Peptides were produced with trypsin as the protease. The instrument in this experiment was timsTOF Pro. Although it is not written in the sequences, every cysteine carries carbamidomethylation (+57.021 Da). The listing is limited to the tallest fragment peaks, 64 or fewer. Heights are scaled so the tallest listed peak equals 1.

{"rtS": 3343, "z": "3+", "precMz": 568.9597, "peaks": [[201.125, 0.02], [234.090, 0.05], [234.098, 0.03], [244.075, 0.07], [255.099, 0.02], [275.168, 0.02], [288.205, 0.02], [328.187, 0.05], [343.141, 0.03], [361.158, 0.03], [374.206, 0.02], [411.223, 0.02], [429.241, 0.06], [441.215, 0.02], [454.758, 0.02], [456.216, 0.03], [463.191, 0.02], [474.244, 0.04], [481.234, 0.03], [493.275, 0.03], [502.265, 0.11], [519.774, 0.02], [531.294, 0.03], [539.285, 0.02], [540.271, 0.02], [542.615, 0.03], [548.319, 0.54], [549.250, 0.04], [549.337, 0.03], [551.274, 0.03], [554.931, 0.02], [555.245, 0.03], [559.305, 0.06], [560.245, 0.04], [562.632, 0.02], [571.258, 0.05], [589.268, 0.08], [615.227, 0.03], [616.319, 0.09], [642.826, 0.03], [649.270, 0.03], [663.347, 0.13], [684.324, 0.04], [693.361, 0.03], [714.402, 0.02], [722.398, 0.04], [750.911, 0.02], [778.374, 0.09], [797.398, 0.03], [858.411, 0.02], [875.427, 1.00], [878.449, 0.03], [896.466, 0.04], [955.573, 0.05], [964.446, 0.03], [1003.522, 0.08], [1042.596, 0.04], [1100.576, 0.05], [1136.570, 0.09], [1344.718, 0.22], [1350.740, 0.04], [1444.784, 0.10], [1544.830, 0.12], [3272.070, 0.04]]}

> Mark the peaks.
y2 (288.205), y4 (548.319), y5 (663.347), y6 (778.374), y7 (875.427), y8 (1003.522), y8++ (502.265), y10++ (616.319), y11 (1344.718), y12++ (722.398), y13 (1544.830), b3 (361.158), b4 (474.244), b5 (589.268), y4-NH3 (531.294), b2-H2O (244.075), b3-H2O (343.141), b5-H2O (571.258), a2 (234.090), internal TV (201.125), internal VID (328.187), internal PYL (374.206)

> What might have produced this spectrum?
CTVIDIKPDDPYLR
ID confidence: high

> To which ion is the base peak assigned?
m/z 875.427 is identified as y7, representing the last 7 residues (PDDPYLR), charge 1+.

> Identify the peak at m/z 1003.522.
m/z 1003.522, ion y8, the last 8 residues (KPDDPYLR), charge 1+.

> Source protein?
peroxidase (XAT740_LOCUS36522, A0A815P6B9, Adineta ricciae), residues 198 to 211; it is shared, with other genes numbering 3.